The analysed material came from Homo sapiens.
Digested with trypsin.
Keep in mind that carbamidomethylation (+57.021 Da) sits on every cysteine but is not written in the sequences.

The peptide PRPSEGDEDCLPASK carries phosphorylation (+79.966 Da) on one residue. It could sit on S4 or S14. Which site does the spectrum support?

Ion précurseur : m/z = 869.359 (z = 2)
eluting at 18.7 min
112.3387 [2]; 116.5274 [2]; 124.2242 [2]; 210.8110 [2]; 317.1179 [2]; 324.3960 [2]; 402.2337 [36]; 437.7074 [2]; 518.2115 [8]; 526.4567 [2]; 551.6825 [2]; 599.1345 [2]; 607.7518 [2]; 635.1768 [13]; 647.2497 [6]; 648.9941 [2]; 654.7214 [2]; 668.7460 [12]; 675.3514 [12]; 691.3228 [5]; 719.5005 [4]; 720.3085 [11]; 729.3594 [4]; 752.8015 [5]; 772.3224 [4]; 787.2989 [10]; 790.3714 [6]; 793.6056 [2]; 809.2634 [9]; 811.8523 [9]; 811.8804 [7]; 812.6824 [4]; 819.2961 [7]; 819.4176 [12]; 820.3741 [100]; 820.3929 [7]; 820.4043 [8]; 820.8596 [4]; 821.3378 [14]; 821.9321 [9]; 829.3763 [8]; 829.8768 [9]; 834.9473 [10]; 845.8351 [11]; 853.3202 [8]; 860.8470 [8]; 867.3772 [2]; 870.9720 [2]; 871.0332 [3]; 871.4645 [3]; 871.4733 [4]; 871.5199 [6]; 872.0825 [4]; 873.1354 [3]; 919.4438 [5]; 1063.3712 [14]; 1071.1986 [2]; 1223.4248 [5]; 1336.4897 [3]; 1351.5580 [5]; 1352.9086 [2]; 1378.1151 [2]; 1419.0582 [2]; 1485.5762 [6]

The site is S4: PRPS(+79.97)EGDEDCLPASK. Localization to S4 is in line with y4 at 402.2337, y6 at 675.3514 and b9 at 1063.3712; localization to S14 is not.

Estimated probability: 0.99
Explained peaks: 402.2337 [y4]; 675.3514 [y6]; 790.3714 [y7]; 518.2115 [b4]; 647.2497 [b5]; 819.2961 [b7]; 1063.3712 [b9]; 1223.4248 [b10]; 1336.4897 [b11]; 668.7460 [b11 2+]; 752.8015 [b13 2+]; 787.2989 [b14-H2O 2+]; 820.3741 [parent-H3PO4 2+]; 860.8470 [parent-NH3 2+]